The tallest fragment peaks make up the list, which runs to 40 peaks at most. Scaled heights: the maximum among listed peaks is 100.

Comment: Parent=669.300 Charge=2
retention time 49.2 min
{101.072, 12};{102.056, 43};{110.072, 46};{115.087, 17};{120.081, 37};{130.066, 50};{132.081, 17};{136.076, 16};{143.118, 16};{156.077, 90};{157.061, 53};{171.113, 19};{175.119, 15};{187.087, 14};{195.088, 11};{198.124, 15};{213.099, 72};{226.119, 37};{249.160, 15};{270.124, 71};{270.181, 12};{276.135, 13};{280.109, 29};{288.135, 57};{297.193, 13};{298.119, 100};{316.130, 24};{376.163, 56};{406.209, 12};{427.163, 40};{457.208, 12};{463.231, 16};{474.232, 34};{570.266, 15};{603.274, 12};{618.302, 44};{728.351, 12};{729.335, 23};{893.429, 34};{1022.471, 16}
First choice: EWEFQK[GG]YGH, confident
Mods: a diglycine remnant of ubiquitin on K6; Elemental formula: C62H80N16O18; Matched intensity: 62%; Source protein: E3 ubiquitin-protein ligase RBX1 (RBX1, P62877); Location: 100-108; Residues whose order the peaks leave open: E1-W2, F4-Q5
Peak annotations:
{101.072, 12} "imm Q";{102.056, 43} "a1+";{110.072, 46} "imm H";{115.087, 17} "none";{120.081, 37} "imm F";{130.066, 50} "none";{132.081, 17} "none";{136.076, 16} "imm Y";{143.118, 16} "none";{156.077, 90} "y1+";{157.061, 53} "none";{171.113, 19} "none";{175.119, 15} "none";{187.087, 14} "none";{195.088, 11} "y2-H2O+";{198.124, 15} "none";{213.099, 72} "y2+";{226.119, 37} "none";{249.160, 15} "none";{270.124, 71} "none";{270.181, 12} "none";{276.135, 13} "internal FQ";{280.109, 29} "none";{288.135, 57} "a2+";{297.193, 13} "none";{298.119, 100} "b2-H2O+";{316.130, 24} "b2+";{376.163, 56} "y3+";{406.209, 12} "internal K[GG]Y";{427.163, 40} "b3-H2O+";{457.208, 12} "none";{463.231, 16} "internal K[GG]YG";{474.232, 34} "none";{570.266, 15} "none";{603.274, 12} "none";{618.302, 44} "y4+";{728.351, 12} "none";{729.335, 23} "y5-NH3+";{893.429, 34} "y6+";{1022.471, 16} "y7+"

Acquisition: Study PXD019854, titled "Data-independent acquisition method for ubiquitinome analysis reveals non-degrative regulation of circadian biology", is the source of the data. Source organism: Homo sapiens. Sample details: strain: U2OS; material: cells; treatment: MG132 (proteasome inhibitor); dose: 10 µM; time: 4 h; medium: DMEM with 10% fetal bovine serum; extract: diGly (K-ε-GG) antibody enrichment; fraction: pool P2. Digest: trypsin. These are HCD spectra acquired on Q Exactive.